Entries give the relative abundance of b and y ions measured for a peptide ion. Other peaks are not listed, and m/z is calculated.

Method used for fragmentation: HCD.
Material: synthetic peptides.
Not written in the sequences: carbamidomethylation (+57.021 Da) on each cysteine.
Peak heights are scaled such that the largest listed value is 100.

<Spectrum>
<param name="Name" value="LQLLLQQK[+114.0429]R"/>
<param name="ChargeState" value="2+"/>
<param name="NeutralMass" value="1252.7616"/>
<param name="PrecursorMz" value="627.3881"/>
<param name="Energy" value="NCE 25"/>
<masses>175.119 242.150 355.234 393.733 417.257 450.275 468.318 506.817 545.315 570.846 581.402 673.374 709.461 786.458 837.519 899.542 1012.626 1079.657</masses>
<heights>13 83 61 4 9 2 30 30 25 16 11 61 4 88 3 63 100 4</heights>
<ann>"y1" "b2" "b3" "y5(2+)" "y2" "y6(2+)" "b4" "y7(2+)" "y3" "y8(2+)" "b5" "y4" "b6" "y5" "b7" "y6" "y7" "b8"</ann>
</Spectrum>

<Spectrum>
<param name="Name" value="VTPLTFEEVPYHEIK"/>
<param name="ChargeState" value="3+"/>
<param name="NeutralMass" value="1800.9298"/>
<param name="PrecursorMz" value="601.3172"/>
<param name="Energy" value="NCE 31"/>
<masses>147.113 201.123 260.197 389.239 393.711 443.245 526.298 572.288 645.822 689.362 696.346 752.888 786.414 788.419 801.414 851.938 885.483 917.461 1014.525 1016.530 1143.568 1290.636 1391.684 1504.768</masses>
<heights>6 40 11 6 42 6 14 3 6 14 16 7 100 8 26 2 12 1 11 1 12 8 10 1</heights>
<ann>"y1" "b2" "y2" "y3" "y6(2+)" "y7(2+)" "y4" "y9(2+)" "y10(2+)" "y5" "y11(2+)" "y12(2+)" "y6" "b7" "y13(2+)" "y14(2+)" "y7" "b8" "y8" "b9" "y9" "y10" "y11" "y12"</ann>
</Spectrum>

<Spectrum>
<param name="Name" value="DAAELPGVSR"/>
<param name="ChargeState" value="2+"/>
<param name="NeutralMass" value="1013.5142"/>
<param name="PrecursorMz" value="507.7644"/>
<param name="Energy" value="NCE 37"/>
<masses>175.119 187.071 258.108 258.150 262.151 361.219 387.151 418.241 515.294 628.378 757.420 828.457</masses>
<heights>7 41 24 8 3 1 10 7 100 26 18 13</heights>
<ann>"y1" "b2" "b3" "y5(2+)" "y2" "y3" "b4" "y4" "y5" "y6" "y7" "y8"</ann>
</Spectrum>

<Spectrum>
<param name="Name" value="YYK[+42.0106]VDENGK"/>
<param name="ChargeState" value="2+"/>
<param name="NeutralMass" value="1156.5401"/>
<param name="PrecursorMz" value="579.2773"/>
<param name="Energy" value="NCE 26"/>
<masses>147.113 204.134 318.177 327.134 416.214 447.220 497.239 497.746 562.247 596.308 661.315 711.335 831.421 994.484</masses>
<heights>5 4 7 17 22 8 46 37 38 5 68 1 100 16</heights>
<ann>"y1" "y2" "y3" "b2" "y7(2+)" "y4" "b3" "y8(2+)" "y5" "b4" "y6" "b5" "y7" "y8"</ann>
</Spectrum>

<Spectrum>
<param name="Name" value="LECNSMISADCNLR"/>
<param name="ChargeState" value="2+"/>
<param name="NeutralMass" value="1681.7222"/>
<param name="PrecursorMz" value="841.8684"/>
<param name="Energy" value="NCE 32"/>
<masses>175.119 243.134 288.203 402.246 403.165 562.277 604.240 677.304 735.280 748.341 835.373 948.457 1079.497 1166.529 1280.572 1440.603</masses>
<heights>9 11 10 1 9 20 1 13 3 20 100 53 26 22 15 9</heights>
<ann>"y1" "b2" "y2" "y3" "b3" "y4" "b5" "y5" "b6" "y6" "y7" "y8" "y9" "y10" "y11" "y12"</ann>
</Spectrum>

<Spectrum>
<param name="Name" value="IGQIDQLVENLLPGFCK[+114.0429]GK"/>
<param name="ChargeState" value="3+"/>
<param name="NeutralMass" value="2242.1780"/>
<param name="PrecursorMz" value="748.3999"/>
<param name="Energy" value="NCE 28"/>
<masses>147.113 299.171 412.255 446.272 454.226 510.768 527.282 655.341 738.387 753.371 768.425 810.393 867.493 907.445 916.472 973.014 996.536 1020.530 1065.554 1110.579 1223.663 1336.747</masses>
<heights>3 5 3 3 58 7 4 4 3 3 5 6 9 100 3 3 7 5 5 25 20 4</heights>
<ann>"y1" "b3" "b4" "y3" "y7(2+)" "y8(2+)" "b5" "b6" "y12(2+)" "y5" "b7" "y6" "b8" "y7" "y15(2+)" "y16(2+)" "b9" "y8" "y18(2+)" "b10" "b11" "b12"</ann>
</Spectrum>

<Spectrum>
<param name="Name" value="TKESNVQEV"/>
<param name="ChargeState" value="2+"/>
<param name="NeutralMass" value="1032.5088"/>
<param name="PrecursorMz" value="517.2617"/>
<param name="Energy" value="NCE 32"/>
<masses>118.086 230.150 247.129 330.172 560.267 659.336 787.394 916.437</masses>
<heights>90 42 25 27 90 100 88 44</heights>
<ann>"y1" "b2" "y2" "b6(2+)" "b5" "b6" "b7" "b8"</ann>
</Spectrum>

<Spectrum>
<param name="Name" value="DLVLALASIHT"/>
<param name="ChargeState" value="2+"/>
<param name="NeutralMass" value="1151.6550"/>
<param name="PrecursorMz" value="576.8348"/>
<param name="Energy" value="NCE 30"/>
<masses>120.066 229.118 257.124 328.187 370.208 441.271 457.241 512.308 528.278 625.392 641.362 712.399 825.483 924.551</masses>
<heights>2 100 42 68 5 14 20 13 27 3 35 56 55 13</heights>
<ann>"y1" "b2" "y2" "b3" "y3" "b4" "y4" "b5" "y5" "b6" "y6" "y7" "y8" "y9"</ann>
</Spectrum>

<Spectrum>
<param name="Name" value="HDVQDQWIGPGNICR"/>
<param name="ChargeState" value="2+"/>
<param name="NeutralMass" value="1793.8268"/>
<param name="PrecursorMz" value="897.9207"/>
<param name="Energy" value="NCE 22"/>
<masses>175.119 253.093 335.150 352.162 480.220 595.247 716.351 723.306 773.372 829.391 886.456 909.385 1022.469 1072.536 1079.490 1200.594 1315.621 1443.680 1542.748</masses>
<heights>6 24 5 16 12 39 27 17 100 5 32 24 73 23 20 31 6 5 6</heights>
<ann>"y1" "b2" "y2" "b3" "b4" "b5" "y6" "b6" "y7" "y14(2+)" "y8" "b7" "b8" "y9" "b9" "y10" "y11" "y12" "y13"</ann>
</Spectrum>

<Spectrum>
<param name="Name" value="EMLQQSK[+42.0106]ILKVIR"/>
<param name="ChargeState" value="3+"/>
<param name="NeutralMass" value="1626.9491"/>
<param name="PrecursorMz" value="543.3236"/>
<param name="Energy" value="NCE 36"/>
<masses>175.119 258.187 261.090 288.203 371.271 387.271 456.324 499.840 515.366 563.869 627.898 628.450 684.440 741.535 911.640 998.672 1126.731</masses>
<heights>37 2 32 22 6 44 20 69 65 42 18 100 22 72 24 58 32</heights>
<ann>"y1" "y4(2+)" "b2" "y2" "y6(2+)" "y3" "y7(2+)" "y8(2+)" "y4" "y9(2+)" "y10(2+)" "y5" "y11(2+)" "y6" "y7" "y8" "y9"</ann>
</Spectrum>

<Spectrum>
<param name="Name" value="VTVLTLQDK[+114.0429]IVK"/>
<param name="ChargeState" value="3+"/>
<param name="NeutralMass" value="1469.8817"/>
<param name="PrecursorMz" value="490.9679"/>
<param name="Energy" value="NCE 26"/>
<masses>147.113 201.123 246.181 300.192 301.205 358.719 359.265 413.276 422.748 479.290 514.324 529.814 556.819 586.356 601.403 635.890 686.414 716.430 844.489 870.493 957.573 1058.620 1112.631 1171.704 1225.715</masses>
<heights>29 82 17 4 2 3 10 7 7 20 10 51 1 81 17 100 72 57 58 1 27 44 2 14 3</heights>
<ann>"y1" "b2" "y2" "b3" "y4(2+)" "y5(2+)" "y3" "b4" "y6(2+)" "y7(2+)" "b5" "y8(2+)" "b9(2+)" "y9(2+)" "y4" "y10(2+)" "y11(2+)" "y5" "y6" "b8" "y7" "y8" "b9" "y9" "b10"</ann>
</Spectrum>